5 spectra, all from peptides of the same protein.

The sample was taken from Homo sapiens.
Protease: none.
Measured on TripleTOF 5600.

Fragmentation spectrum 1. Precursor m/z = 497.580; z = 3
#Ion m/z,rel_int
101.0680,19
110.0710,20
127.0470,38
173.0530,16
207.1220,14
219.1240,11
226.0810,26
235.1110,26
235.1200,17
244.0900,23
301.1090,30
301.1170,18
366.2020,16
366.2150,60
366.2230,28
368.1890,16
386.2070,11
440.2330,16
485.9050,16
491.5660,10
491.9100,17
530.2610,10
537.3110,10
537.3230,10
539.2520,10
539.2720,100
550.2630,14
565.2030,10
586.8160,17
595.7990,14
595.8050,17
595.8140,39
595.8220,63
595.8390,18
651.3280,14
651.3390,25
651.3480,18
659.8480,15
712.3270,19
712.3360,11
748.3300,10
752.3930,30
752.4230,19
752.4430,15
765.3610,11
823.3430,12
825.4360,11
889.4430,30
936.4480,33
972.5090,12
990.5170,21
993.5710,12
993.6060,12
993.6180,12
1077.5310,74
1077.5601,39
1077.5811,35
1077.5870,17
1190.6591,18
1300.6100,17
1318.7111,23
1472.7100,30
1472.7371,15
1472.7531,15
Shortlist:
* GDQLSTHTDGIPHL - 99%
Peak annotations: 110.0710 (Imm-H), 173.0530 (b2), 207.1220 (internal PH-CO), 235.1200 (internal PH), 244.0900 (internal DQ), 301.1170 (b3), 366.2150 (y3), 440.2330 (y12+++), 491.5660 (parent-H2O+++), 491.9100 (parent-NH3+++), 530.2610 (y10-H2O++), 539.2720 (y10++), 586.8160 (y11-H2O++), 595.8140 (y11++), 651.3280 (y12-NH3++), 651.3480 (y6), 659.8480 (y12++), 752.3930 (y7), 823.3430 (b8-NH3), 889.4430 (y8), 972.5090 (y9-H2O), 990.5170 (y9), 1077.5310 (y10), 1190.6591 (y11), 1318.7111 (y12)

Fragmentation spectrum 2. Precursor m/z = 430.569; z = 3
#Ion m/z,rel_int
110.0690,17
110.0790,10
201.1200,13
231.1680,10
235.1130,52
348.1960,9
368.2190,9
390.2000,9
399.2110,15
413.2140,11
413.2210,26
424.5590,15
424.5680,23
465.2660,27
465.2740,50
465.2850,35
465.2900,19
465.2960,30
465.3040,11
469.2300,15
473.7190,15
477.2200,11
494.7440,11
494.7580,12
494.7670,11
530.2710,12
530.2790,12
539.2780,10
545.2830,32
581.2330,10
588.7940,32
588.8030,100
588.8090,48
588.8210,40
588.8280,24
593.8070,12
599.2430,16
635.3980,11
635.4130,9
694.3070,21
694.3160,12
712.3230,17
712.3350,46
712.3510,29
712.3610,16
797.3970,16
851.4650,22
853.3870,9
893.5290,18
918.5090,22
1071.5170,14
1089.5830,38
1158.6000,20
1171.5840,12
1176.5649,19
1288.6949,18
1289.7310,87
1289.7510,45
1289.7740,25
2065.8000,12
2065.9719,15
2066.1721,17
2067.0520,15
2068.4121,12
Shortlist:
* LSTHTDGIPHLV - 99%
Peak annotations: 110.0690 (Imm-H), 201.1200 (b2), 231.1680 (y2), 368.2190 (y3), 413.2140 (b8++), 424.5590 (parent-H2O+++), 465.2850 (y4), 494.7670 (y9++), 530.2710 (b10++), 545.2830 (y10++), 588.8030 (y11++), 635.3980 (y6), 694.3160 (b7-H2O), 712.3230 (b7), 851.4650 (y8), 1071.5170 (y10-H2O), 1089.5830 (y10), 1158.6000 (y11-H2O), 1176.5649 (y11)

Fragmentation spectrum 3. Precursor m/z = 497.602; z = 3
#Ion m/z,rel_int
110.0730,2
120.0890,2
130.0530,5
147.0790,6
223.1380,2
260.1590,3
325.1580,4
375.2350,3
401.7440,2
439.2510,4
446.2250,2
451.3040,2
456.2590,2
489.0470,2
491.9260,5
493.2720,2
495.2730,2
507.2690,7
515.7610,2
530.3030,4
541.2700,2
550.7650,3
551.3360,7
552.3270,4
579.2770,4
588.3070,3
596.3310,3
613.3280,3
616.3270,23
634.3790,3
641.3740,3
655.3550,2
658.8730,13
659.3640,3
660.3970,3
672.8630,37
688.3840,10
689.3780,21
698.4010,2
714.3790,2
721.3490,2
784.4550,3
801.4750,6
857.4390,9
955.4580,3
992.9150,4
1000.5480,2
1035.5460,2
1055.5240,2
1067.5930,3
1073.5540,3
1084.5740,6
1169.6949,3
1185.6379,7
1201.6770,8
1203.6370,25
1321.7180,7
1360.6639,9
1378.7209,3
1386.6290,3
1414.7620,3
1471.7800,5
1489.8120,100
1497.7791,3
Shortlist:
* LWRANTDRAFLQ - 99%
Peak annotations: 130.0530 (y1-NH3), 147.0790 (y1), 260.1590 (y2), 439.2510 (b3-NH3), 456.2590 (b3), 491.9260 (parent-NH3+++), 507.2690 (b8++), 596.3310 (y10++), 616.3270 (b10++), 634.3790 (y5), 641.3740 (b5), 672.8630 (b11++), 689.3780 (y11++), 857.4390 (b7), 1035.5460 (y9), 1067.5930 (b9-NH3), 1084.5740 (b9), 1360.6639 (y11-NH3)

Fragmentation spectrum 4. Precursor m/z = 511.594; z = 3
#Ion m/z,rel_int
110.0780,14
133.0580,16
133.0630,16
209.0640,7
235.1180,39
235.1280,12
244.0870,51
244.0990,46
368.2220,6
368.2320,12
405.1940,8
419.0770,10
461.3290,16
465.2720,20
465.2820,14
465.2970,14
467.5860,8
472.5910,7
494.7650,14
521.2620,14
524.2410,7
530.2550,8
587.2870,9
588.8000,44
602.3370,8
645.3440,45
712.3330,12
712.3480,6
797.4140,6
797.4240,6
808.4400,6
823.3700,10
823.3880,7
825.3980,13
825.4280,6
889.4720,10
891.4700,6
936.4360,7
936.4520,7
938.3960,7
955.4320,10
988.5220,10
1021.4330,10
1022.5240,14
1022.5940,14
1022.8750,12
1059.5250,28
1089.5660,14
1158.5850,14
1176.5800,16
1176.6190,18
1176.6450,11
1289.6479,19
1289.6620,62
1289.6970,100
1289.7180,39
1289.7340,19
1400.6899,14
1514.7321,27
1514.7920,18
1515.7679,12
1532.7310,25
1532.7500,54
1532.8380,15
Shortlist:
* DQLSTHTDGIPHLV - 99%
Peak annotations: 244.0870 (b2), 368.2320 (y3), 465.2820 (y4), 494.7650 (y9++), 588.8000 (y11++), 645.3440 (y12++), 938.3960 (b9-NH3), 955.4320 (b9), 988.5220 (y9), 1089.5660 (y10), 1158.5850 (y11-H2O), 1176.6190 (y11), 1289.6970 (y12), 1400.6899 (y13-NH3)

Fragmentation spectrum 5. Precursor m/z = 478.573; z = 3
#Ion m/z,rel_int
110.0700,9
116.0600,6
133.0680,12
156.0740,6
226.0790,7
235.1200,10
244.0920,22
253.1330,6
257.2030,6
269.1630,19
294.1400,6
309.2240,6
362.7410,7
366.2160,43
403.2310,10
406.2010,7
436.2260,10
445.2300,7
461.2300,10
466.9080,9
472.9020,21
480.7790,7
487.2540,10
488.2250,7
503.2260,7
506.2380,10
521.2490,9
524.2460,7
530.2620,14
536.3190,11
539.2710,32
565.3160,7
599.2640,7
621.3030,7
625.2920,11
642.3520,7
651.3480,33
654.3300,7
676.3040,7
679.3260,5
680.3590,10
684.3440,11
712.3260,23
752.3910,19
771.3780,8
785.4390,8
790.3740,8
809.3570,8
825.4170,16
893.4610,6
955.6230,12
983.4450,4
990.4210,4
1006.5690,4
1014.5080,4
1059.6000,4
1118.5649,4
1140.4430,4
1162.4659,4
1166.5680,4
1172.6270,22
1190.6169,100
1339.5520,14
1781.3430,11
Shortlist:
* DQLSTHTDGIPHL - 99%
Peak annotations: 110.0700 (Imm-H), 226.0790 (b2-H2O), 235.1200 (internal PH), 244.0920 (b2), 269.1630 (y2), 366.2160 (y3), 436.2260 (y8-H2O++), 445.2300 (y8++), 472.9020 (parent-NH3+++), 530.2620 (y10-H2O++), 536.3190 (y5), 539.2710 (y10++), 651.3480 (y6), 752.3910 (y7), 1190.6169 (y11)

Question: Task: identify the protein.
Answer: Lymphotoxin-alpha (LTA, P01374).

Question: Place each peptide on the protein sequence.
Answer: LWRANTDRAFLQ (78-89), GDQLSTHTDGIPHL (178-191), DQLSTHTDGIPHL (179-191), DQLSTHTDGIPHLV (179-192), LSTHTDGIPHLV (181-192).

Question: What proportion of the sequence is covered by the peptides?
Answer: They cover 27 of 205 residues (13%).